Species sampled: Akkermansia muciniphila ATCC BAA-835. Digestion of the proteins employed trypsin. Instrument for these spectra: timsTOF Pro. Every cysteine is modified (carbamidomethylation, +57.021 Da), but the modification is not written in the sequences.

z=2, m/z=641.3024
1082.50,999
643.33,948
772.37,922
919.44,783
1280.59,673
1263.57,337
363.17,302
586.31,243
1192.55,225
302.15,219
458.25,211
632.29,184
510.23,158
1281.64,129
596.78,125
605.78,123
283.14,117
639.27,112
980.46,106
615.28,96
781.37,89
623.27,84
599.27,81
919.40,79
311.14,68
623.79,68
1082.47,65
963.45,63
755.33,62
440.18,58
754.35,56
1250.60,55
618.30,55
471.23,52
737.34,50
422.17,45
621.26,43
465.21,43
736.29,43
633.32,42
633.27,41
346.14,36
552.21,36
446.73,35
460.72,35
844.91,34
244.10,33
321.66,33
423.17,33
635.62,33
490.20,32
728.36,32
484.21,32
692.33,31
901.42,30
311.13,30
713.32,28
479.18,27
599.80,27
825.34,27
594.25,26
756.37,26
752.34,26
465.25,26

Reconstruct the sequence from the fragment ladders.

Precursor m/z 641.3024 at 2+ works out to 1280.590 Da neutral mass.

y series (read from the C-terminus; start 19.018, water plus a proton):
y2 302.15: +283.13 = possibly P + W (order not shown)
y3 458.25: +156.10 = R
y4 586.31: +128.06 = Q
y5 643.33: +57.02 = G
y6 772.37: +129.04 = E
y7 919.44: +147.07 = F
y8 1082.50: +163.06 = Y
From the final y ion to the full peptide (MH+): 199.10 = possibly A + Q (order not shown)

b series, N-terminal end first, starting from the mass of a proton (1.007):
b? 363.17: +362.16 = residues not identified by this step
b? 510.23: +147.06 = F
b? 639.27: +129.04 = E
b? 980.46: +341.19 = residues not identified by this step
What remains between the final b ion and the whole peptide (MH+, less water)? 283.13 = possibly P + W (order not shown)

That gives {199.10}YFEGQR{283.13}; these steps do not settle the rest.

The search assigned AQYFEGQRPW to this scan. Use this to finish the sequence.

Gap 199.10 -> AQ (199.096)
Gap 283.13 -> PW (283.132)
Calculated mass 1280.594 Da; observed 1280.590 Da.

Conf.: 99%
Peaks accounted for:
  302.15 y2
  458.25 y3
  586.31 y4
  643.33 y5
  772.37 y6
  919.44 y7
  1082.50 y8
  605.78 y9++
  363.17 b3
  510.23 b4
  639.27 b5
  980.46 b8
  754.35 y6-H2O
  901.42 y7-H2O
  1192.55 y9-H2O
  596.78 y9-H2O++
  346.14 b3-NH3
  621.26 b5-H2O
  963.45 b8-NH3
  632.29 precursor-H2O++
  471.23 internal EGQR